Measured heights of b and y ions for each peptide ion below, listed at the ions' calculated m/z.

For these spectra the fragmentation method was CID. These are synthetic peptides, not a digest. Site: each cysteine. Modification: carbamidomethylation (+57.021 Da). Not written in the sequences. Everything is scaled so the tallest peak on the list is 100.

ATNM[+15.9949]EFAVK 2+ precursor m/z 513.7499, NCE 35
147.1128	5	y1
173.0921	11	b2
246.1812	8	y2
287.1350	2	b3
297.1683	1	y5++
317.2183	14	y3
370.6860	2	y6++
427.7075	100	y7++
434.1704	6	b4
464.2867	14	y4
478.2313	42	y8++
563.2130	4	b5
593.3293	16	y5
710.2814	6	b6
740.3647	14	y6
781.3185	7	b7
854.4077	56	y7
880.3869	28	b8
955.4553	1	y8

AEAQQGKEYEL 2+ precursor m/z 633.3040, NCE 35
201.0870	4	b2
261.1445	4	y2
272.1241	4	b3
341.1763	1	y5++
357.1825	1	b7++
400.1827	6	b4
424.2078	3	y3
433.7163	1	y7++
497.7456	3	y8++
503.2354	11	b9++
528.2413	12	b5
533.2642	10	y9++
567.7567	100	b10++
585.2627	2	b6
597.7855	1	y10++
681.3454	2	y5
713.3577	5	b7
738.3668	14	y6
842.4003	11	b8
866.4254	7	y7
994.4840	2	y8
1005.4636	27	b9
1065.5211	4	y9
1134.5062	8	b10
1194.5637	1	y10

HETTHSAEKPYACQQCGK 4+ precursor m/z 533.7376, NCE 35
204.1343	3	y2
235.1057	1	b4++
267.1088	16	b2
303.6352	23	b5++
341.1614	1	b9+++
347.1512	15	b6++
364.1649	9	y3
368.1565	2	b3
373.5124	6	b10+++
382.6697	3	b7++
390.6600	8	y6++
413.8585	2	y10+++
426.1786	4	y7++
427.8668	6	b11+++
447.1910	6	b8++
451.5458	20	b12+++
469.2041	10	b4
480.5517	4	y12+++
492.2235	16	y4
504.8894	32	b13+++
507.7102	8	y8++
509.5624	8	y13+++
511.2385	13	b9++
547.5756	13	b14+++
555.2487	14	y14+++
556.2366	16	y9++
590.2618	17	b15+++
606.2631	6	b5
620.2820	22	y5
620.2841	22	y10++
622.6138	17	y16+++
641.2966	5	b11++
662.6125	28	b17+++
665.6280	34	y17+++
676.8151	8	b12++
684.8054	12	y11++
693.2951	3	b6
720.3239	29	y12++
763.8400	100	y13++
764.3322	100	b7
780.3127	19	y6
820.8597	4	b14++
851.3499	12	y7
882.8932	1	y15++
884.8890	3	b15++
893.3748	2	b8
993.4151	1	b17++
997.9384	1	y17++
1014.4131	2	y8
1021.4697	1	b9
1111.4659	10	y9
1239.5609	1	y10